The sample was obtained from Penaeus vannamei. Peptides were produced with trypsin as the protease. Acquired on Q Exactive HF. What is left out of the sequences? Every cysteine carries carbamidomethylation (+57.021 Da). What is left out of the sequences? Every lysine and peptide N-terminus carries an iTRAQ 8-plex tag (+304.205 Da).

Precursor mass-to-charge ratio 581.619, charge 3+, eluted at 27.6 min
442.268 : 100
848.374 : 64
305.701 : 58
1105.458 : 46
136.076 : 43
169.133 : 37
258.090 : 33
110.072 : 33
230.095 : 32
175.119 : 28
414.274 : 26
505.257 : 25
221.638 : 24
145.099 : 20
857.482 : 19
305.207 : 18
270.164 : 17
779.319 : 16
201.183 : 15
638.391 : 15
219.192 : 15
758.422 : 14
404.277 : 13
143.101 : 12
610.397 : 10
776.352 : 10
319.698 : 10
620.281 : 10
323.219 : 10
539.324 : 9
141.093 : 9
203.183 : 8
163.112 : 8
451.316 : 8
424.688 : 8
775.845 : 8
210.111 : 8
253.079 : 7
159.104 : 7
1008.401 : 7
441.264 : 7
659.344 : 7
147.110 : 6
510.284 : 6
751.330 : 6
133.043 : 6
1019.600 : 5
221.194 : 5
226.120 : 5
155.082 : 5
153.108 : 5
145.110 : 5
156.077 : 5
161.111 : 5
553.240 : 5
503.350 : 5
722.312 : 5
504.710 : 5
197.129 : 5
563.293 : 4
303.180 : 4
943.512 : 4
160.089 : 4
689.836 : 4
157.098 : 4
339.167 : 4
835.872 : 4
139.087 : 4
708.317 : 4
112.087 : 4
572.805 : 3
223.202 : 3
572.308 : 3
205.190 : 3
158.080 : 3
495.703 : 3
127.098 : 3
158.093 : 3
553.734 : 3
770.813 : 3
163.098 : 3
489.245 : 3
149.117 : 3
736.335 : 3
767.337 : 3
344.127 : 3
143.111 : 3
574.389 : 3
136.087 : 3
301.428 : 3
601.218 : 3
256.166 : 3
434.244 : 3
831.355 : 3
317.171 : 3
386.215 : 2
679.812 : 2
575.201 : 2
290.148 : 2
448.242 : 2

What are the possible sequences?
1. HPVPCPMDCAVR | secure, 99%

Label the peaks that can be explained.
b(1) at 442.268 | y(7) at 848.374 | y(9) at 1105.458 | internal PV-CO at 169.133 | internal PC at 258.090 | immonium H at 110.072 | internal PC-CO at 230.095 | y(1) at 175.119 | a(1) at 414.274 | y(4) at 505.257 | b(1) 2+ at 221.638 | b(2) 2+ at 270.164 | b(3) at 638.391 | a(3) at 610.397 | b(3) 2+ at 319.698 | y(5) at 620.281 | b(2) at 539.324 | y(7) 2+ at 424.688 | y(8) at 1008.401 | y(6) at 751.330 | immonium C(cam) at 133.043 | y(9) 2+ at 553.240 | y(8) 2+ at 504.710 | internal PV at 197.129 | immonium R-NH3 at 112.087 | y(8)-H2O 2+ at 495.703 | y(1)-NH3 at 158.093 | internal PMD at 344.127 | y(7)-NH3 at 831.355 | b(5) 2+ at 448.242